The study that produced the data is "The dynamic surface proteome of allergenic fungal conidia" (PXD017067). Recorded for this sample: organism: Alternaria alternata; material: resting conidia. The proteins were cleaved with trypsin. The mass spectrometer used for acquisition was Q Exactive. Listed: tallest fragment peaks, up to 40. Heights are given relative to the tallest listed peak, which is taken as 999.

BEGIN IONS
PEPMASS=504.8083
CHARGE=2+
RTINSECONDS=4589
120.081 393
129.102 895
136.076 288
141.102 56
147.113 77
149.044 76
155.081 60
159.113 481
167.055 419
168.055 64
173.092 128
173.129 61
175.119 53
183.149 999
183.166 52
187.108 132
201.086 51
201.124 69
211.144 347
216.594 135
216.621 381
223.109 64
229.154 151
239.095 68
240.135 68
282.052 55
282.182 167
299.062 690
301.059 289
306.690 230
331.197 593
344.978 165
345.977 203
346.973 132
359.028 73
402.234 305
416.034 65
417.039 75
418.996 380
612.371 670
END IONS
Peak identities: y1-18 at 129.102 | y1 at 147.113 | a2 at 159.113 | b2 at 187.108 | internal PIA at 282.182 | y6^2 at 306.690 | y3 at 331.197 | y4 at 402.234 | y6 at 612.371
Leading candidate: SVPIPIAPSK (99%)
Modified residues: none
Chemical formula: C47H81N11O13
Precursor error: +0.5 ppm
Matched intensity: 37%
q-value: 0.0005
Source protein: Ribosomal protein L24 (AA0117_g412, A0A177DU06)
Observed mass: 1007.602 Da
Cleavage: one end was not made by the enzyme
Residues the ladder does not order: S1-V2, P3-I4, P5-I6, P8-S9